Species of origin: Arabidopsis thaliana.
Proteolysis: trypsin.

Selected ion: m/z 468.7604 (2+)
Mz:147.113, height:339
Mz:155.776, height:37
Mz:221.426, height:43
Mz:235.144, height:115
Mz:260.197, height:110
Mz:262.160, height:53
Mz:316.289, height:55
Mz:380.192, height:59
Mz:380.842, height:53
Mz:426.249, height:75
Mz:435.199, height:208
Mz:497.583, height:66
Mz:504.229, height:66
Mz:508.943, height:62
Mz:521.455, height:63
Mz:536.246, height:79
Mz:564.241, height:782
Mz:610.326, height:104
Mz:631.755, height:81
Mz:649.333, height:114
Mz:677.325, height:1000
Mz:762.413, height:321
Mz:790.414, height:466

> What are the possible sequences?
RYDEIIK
Chance of being right: 95%
Alternative assignments: none

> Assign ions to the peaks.
y1 at 147.113, y2 at 260.197, b3 at 435.199, b4 at 564.241, b5 at 677.325, b6 at 790.414, a4 at 536.246, a5 at 649.333, a6 at 762.413